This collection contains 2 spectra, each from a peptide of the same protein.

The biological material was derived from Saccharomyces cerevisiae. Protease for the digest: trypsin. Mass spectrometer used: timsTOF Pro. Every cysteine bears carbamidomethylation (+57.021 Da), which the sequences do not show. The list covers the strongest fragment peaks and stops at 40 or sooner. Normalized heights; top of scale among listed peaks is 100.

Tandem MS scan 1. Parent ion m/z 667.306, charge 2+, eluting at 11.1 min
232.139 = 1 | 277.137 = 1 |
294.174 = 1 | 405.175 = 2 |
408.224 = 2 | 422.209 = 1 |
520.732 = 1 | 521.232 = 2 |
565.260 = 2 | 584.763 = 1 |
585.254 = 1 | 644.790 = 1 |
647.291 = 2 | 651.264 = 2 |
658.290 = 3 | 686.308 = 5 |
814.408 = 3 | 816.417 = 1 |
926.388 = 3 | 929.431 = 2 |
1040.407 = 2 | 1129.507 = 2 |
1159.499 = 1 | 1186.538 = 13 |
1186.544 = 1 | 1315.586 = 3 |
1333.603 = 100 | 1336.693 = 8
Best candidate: FGAEDKYDNFK
Certainty: 99%
Ion assignments:
* 408.224 = y3
* 686.308 = y5
* 814.408 = y6
* 929.431 = y7
* 1129.507 = y9
* 565.260 = y9²⁺
* 1186.538 = y10
* 405.175 = b4
* 926.388 = b8
* 520.732 = y8-H2O²⁺
* 521.232 = y8-NH3²⁺
* 584.763 = y10-H2O²⁺
* 585.254 = b10-H2O²⁺
* 658.290 = precursor-H2O²⁺
* 1333.603 = precursor

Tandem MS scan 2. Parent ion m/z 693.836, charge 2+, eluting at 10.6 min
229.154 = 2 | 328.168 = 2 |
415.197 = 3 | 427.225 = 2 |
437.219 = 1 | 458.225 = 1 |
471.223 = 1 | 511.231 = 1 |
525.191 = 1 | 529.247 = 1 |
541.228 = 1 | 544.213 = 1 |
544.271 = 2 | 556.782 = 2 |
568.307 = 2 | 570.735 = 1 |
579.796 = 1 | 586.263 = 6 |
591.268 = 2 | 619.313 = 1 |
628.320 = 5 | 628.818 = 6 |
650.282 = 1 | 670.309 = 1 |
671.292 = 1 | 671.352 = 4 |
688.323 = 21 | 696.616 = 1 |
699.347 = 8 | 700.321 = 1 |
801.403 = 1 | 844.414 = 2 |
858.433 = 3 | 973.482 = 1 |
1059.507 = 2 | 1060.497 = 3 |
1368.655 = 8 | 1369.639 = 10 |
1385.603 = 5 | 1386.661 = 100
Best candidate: MPVSNGIPNESNK
Certainty: 99%
Ion assignments:
* 591.268 = y5
* 688.323 = y6
* 801.403 = y7
* 858.433 = y8
* 1059.507 = y10
* 579.796 = y11²⁺
* 628.320 = y12²⁺
* 328.168 = b3
* 415.197 = b4
* 529.247 = b5
* 586.263 = b6
* 699.347 = b7
* 670.309 = y6-H2O
* 671.292 = y6-NH3
* 619.313 = y12-H2O²⁺
* 511.231 = b5-H2O
* 671.352 = a7
* 1386.661 = precursor
* 568.307 = int. PVSNGI
* 628.818 = y12²⁺ M+1

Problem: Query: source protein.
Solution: Regulator of V-ATPase in vacuolar membrane protein 2 (RAV2, Q03956).

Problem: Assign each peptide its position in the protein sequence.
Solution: FGAEDKYDNFK (11-21), MPVSNGIPNESNK (61-73).

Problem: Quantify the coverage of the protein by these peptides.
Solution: Coverage 7% (24/351 residues).